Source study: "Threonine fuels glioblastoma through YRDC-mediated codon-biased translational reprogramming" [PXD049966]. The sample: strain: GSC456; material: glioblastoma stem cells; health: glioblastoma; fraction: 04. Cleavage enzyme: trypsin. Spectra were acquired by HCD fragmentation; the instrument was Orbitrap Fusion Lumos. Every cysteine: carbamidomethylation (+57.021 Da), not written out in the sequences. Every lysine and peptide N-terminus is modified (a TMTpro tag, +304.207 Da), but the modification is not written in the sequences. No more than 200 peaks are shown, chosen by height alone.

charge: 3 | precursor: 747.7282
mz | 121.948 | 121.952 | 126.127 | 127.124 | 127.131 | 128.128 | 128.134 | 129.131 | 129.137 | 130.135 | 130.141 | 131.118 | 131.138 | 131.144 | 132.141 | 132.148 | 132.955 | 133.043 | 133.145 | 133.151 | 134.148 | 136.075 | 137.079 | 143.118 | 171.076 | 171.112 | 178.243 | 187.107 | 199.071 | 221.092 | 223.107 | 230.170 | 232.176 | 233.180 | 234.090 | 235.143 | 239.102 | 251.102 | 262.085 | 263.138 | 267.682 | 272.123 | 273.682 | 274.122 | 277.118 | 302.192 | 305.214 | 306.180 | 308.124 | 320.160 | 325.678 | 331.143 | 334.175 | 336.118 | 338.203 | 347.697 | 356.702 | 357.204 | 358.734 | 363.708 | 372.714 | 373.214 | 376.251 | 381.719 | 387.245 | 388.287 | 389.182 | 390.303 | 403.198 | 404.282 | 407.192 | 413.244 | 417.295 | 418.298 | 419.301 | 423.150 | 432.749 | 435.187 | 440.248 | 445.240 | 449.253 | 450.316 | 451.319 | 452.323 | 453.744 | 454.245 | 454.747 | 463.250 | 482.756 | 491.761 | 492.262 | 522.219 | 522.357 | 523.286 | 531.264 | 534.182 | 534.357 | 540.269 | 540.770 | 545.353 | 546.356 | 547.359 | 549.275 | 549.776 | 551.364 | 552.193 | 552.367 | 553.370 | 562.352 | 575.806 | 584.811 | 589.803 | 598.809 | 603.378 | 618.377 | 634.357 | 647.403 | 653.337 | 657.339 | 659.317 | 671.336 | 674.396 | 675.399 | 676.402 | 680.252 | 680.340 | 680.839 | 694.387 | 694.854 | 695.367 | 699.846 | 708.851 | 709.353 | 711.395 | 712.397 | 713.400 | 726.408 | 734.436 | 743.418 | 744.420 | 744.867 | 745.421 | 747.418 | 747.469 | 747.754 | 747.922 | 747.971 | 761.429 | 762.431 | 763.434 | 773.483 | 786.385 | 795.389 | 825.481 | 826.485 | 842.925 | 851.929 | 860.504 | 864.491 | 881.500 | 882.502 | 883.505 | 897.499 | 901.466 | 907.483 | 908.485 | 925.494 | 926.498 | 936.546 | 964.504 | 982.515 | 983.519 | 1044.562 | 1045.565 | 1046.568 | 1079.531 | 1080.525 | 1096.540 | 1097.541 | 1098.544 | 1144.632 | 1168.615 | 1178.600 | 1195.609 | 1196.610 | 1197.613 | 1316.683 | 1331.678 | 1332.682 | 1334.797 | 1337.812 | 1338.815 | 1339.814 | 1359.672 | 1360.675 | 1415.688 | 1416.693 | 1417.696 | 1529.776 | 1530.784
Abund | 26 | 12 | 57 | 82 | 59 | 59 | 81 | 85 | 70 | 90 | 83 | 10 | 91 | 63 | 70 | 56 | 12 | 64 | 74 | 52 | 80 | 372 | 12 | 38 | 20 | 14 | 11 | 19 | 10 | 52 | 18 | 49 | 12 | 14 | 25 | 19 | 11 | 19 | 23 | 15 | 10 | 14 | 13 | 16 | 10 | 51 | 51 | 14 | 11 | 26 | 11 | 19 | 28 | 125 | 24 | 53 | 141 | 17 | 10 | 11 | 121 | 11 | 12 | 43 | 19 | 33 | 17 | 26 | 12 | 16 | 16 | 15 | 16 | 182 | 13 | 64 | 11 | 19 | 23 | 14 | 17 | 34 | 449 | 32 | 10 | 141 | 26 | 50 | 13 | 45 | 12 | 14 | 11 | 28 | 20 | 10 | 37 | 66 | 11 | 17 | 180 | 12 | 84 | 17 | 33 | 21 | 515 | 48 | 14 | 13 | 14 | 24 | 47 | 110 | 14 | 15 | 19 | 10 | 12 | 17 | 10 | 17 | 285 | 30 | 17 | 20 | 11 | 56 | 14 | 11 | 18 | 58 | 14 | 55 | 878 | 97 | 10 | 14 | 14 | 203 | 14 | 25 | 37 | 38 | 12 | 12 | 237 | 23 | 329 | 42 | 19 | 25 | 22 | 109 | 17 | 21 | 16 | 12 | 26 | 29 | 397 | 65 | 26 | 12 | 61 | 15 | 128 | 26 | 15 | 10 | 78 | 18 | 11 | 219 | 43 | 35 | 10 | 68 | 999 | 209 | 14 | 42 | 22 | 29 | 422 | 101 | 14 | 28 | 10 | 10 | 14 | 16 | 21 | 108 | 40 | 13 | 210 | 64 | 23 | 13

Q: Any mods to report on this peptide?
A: No modifications to list.

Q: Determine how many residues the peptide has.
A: A total of 14 residues.

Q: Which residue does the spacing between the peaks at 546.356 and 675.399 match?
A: The match is glutamate (E): gap 129.043, residue mass 129.043.

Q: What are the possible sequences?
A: IQESYGDVYGICTK
ID confidence: very strong

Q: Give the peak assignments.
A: 451.32: y1; 552.37: y2; 712.40: y3; 356.70: y3^2; 825.48: y4; 413.24: y4^2; 882.50: y5; 1045.57: y6; 523.29: y6^2; 1144.63: y7; 1316.68: y9; 418.30: b1; 546.36: b2; 675.40: b3; 762.43: b4; 925.49: b5; 982.52: b6; 1097.54: b7; 1196.61: b8; 1359.67: b9; 1416.69: b10; 1529.78: b11; 534.36: y2-H2O; 267.68: y2-H2O^2; 694.39: y3-H2O; 695.37: y3-NH3; 347.70: y3-H2O^2; 864.49: y5-H2O; 432.75: y5-H2O^2; 744.42: b4-H2O; 907.48: b5-H2O; 964.50: b6-H2O; 1079.53: b7-H2O; 1178.60: b8-H2O; 390.30: a1; 647.40: a3; 734.44: a4; 897.50: a5; 1168.62: a8; 1331.68: a9; 143.12: internal-GI-CO; 171.11: internal-GI; 221.09: internal-YG; 223.11: internal-SY-CO; 234.09: internal-CT-CO; 235.14: internal-VY-CO; 251.10: internal-SY; 262.09: internal-CT; 263.14: internal-VY; 272.12: internal-GDV; 274.12: internal-IC; 308.12: internal-SYG; 320.16: internal-VYG; 331.14: internal-GIC; 334.18: internal-YGI; 336.12: internal-YGD; 423.15: internal-SYGD; 435.19: internal-YGDV; 133.04: immonium C(cam); 136.08: immonium Y; 305.21: cleaved tag; 126.13: tag reporter; 127.12: tag reporter; 127.13: tag reporter; 128.13: tag reporter; 128.13: tag reporter; 129.13: tag reporter; 129.14: tag reporter; 130.14: tag reporter; 130.14: tag reporter; 131.14: tag reporter; 131.14: tag reporter; 132.14: tag reporter; 132.15: tag reporter; 133.15: tag reporter; 133.15: tag reporter; 134.15: tag reporter; 137.08: immonium Y iso1; 357.20: y3^2 iso1; 419.30: b1 iso1; 452.32: y1 iso1; 547.36: b2 iso1; 553.37: y2 iso1; 676.40: b3 iso1; 713.40: y3 iso1; 745.42: b4-H2O iso1; 763.43: b4 iso1; 826.49: y4 iso1; 883.51: y5 iso1; 908.49: b5-H2O iso1; 926.50: b5 iso1; 983.52: b6 iso1; 1046.57: y6 iso1; 1080.53: b7-H2O iso1; 1098.54: b7 iso1; 1197.61: b8 iso1; 1332.68: a9 iso1; 1360.68: b9 iso1; 1417.70: b10 iso1; 1530.78: b11 iso1

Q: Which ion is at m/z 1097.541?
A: m/z 1097.541 = b7; the first 7 residues (IQESYGD), charge 1+.

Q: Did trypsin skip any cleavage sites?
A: It has none.

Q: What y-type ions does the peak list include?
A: y1, y2, y3, y4, y5, y6, y7 and y9.

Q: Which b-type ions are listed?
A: b1, b2, b3, b4, b5, b6, b7, b8, b9, b10 and b11.